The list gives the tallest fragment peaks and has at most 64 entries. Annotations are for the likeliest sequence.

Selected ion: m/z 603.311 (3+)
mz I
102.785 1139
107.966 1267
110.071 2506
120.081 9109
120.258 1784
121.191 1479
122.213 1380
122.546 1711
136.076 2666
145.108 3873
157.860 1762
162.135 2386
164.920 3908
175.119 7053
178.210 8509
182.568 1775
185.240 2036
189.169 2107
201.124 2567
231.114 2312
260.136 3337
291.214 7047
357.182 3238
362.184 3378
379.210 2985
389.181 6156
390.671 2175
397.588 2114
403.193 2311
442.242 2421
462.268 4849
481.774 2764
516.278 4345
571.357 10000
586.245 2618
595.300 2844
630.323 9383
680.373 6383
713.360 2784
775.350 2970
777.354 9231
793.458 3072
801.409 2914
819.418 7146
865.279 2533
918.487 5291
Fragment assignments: y1 175.119 | y4 462.268 | y7 819.418 | y8 918.487 | b2 403.193 | b3 516.278 | b4 630.323 | b5 777.354 | y7-H2O 801.409 | b5-CH4SO 713.360 | cleaved tag 145.108
Putative peptide: [+144.1021]-EELNM[+15.9949]IVEEVSSIR (prob. 99%)
Mods: an iTRAQ 4-plex tag on the N-terminus and oxidation on M5 | Chemical formula: C73[13C]3H130N19[15N]O28S | Monoisotopic mass: 1806.9155 Da | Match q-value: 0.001 | Observed mass: 1806.911 Da | Residues the ladder does not order: E1-E2, E8-V10, S11-I13

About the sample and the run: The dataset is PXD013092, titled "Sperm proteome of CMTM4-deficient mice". The specimen is from Mus musculus. The sample was digested using trypsin. Measured on Q Exactive.